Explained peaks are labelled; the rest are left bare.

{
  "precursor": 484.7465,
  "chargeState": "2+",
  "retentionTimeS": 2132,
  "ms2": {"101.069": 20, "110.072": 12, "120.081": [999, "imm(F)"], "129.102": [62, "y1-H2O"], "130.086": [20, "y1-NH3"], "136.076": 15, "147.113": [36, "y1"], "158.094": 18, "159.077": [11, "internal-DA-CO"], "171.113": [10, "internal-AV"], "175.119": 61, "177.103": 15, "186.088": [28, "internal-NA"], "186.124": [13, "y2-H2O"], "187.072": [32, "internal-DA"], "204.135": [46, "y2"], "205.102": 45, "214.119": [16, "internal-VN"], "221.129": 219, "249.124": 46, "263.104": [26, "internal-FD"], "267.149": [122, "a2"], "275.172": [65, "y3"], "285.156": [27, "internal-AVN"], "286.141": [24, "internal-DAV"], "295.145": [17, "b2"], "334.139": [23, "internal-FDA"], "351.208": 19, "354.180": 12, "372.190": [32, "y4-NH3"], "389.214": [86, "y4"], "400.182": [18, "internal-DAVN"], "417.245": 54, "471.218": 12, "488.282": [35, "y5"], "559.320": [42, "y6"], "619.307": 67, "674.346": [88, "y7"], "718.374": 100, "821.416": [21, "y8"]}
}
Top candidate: FFDAVNAGK 99%
PTMs: none
Calculated monoisotopic mass: 967.4763 Da
Precursor mass error: +2.2 ppm
Bonds covered: 8 of 8
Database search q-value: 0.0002
From protein: Putative phosphate acyltransferase (plsC, S6A200)
Residues: 70-78
Residues the ladder does not order: none

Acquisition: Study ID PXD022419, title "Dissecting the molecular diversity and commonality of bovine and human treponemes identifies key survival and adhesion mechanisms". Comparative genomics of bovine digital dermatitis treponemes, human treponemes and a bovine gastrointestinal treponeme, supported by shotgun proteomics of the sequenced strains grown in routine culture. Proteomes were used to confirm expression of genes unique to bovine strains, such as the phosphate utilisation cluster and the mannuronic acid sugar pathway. Experimental condition: organism: Treponema pedis; material: cell pellet. Cleavage enzyme: trypsin. The data come from Q Exactive.